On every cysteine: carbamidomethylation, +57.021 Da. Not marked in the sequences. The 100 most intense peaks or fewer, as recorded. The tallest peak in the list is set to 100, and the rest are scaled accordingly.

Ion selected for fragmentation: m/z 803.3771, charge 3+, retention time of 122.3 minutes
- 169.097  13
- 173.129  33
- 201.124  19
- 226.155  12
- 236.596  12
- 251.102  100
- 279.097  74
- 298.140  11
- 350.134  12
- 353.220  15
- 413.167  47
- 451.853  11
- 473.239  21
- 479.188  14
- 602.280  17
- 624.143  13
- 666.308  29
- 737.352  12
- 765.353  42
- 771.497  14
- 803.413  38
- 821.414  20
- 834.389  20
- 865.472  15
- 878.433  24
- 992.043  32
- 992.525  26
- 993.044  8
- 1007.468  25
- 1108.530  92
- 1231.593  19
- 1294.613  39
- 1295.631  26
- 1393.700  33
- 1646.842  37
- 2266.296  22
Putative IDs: {"DYAPAEDPGVVSVTEIYEYYK": "confident, 99%"}
Modifications: none
Matched intensity: 66%
Bonds covered: 11 of 20
Fragment assignments:
- internal AP, 169.097
- internal VT-CO, 173.129
- internal VT, 201.124
- a2, 251.102
- b2, 279.097
- internal PAE, 298.140
- b3, 350.134
- internal PGVV, 353.220
- internal PAED, 413.167
- y3, 473.239
- y4, 602.280
- y5, 765.353
- y6, 878.433
- y7, 1007.468
- y8, 1108.530
- y10, 1294.613
- y11, 1393.700
- y14, 1646.842

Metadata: The sample material stems from Salmonella enterica subsp. enterica serovar Typhimurium str. 14028S. Late-log cells lysed in 9.3 M urea; DTT reduction, iodoacetamide alkylation, LysC/trypsin digestion; nano-LC on PepMap C18 (50 cm, 180 min gradient) with Q Exactive Plus, data-dependent MS/MS, label-free quantification. Sample details: strain: 14028s (NCTC 12023); genotype: wild type; material: whole cell lysate; treatment: growth temperature 20 °C; medium: LB medium. Proteins were subjected to digestion with trypsin.